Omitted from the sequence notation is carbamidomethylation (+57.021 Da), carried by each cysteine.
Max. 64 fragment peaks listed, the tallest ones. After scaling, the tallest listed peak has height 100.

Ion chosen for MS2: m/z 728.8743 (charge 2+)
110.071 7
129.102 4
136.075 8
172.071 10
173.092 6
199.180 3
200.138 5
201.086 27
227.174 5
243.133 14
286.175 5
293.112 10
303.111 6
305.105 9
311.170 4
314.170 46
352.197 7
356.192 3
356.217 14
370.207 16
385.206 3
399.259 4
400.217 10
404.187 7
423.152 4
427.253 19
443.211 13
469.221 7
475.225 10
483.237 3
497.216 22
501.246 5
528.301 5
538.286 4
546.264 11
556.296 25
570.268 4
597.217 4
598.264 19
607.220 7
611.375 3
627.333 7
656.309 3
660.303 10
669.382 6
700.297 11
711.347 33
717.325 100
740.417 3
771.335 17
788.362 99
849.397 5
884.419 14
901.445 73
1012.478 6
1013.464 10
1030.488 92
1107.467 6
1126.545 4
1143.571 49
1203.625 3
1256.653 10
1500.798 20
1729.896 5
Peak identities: 404.19 -> y3, 475.23 -> y4, 546.26 -> y5, 660.30 -> y6, 717.33 -> y7, 788.36 -> y8, 901.45 -> y9, 1030.49 -> y10, 1143.57 -> y11, 1256.65 -> y12, 201.09 -> b2, 314.17 -> b3, 427.25 -> b4, 556.30 -> b5, 669.38 -> b6, 740.42 -> b7, 700.30 -> y7-NH3, 771.34 -> y8-NH3, 884.42 -> y9-NH3, 1012.48 -> y10-H2O, 1013.46 -> y10-NH3, 1126.55 -> y11-NH3, 538.29 -> b5-H2O, 173.09 -> a2, 286.18 -> a3, 399.26 -> a4, 528.30 -> a5, 172.07 -> internal GN, 199.18 -> internal IL-CO, 227.17 -> internal IL, 243.13 -> internal EI, 356.19 -> internal LAGN, 356.22 -> internal EIL
Candidate peptides:
- AEILELAGNAARDN, probability 0.99
PTMs: none
Theoretical neutral mass: 1455.7318 Da
Matched intensity: 73%
Neutral mass: 1455.734 Da

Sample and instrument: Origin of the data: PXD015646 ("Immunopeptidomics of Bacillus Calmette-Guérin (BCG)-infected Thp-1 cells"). Undigested sample; no protease applied. The mass spectrometer used for acquisition was Orbitrap Fusion Lumos.